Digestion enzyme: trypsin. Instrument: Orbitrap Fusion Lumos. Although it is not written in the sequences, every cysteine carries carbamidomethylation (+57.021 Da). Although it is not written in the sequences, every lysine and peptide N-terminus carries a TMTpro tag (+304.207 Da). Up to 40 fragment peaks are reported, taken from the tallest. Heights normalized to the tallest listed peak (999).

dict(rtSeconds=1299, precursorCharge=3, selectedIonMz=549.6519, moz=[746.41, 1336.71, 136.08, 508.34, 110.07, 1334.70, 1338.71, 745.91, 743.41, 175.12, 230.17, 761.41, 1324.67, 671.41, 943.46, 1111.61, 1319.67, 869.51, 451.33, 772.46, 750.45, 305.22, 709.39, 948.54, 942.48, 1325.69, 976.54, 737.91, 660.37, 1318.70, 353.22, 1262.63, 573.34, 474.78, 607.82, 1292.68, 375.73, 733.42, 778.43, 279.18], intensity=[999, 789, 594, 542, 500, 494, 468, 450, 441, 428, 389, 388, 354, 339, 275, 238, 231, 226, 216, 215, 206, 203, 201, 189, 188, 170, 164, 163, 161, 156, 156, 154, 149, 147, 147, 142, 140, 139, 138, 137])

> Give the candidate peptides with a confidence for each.
RESTPTYGK (99%)

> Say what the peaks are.
136.08 imm(Y)
305.22 intact tag
451.33 y_1
508.34 y_2
573.34 b_2-NH3
660.37 b_3-NH3
671.41 y_3
750.45 a_4
761.41 b_4-NH3
772.46 y_4
778.43 b_4
869.51 y_5
976.54 b_6

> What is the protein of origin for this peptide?
Connector enhancer of kinase suppressor of ras 2 (Cnksr2, Q80YA9), residues 428 to 436.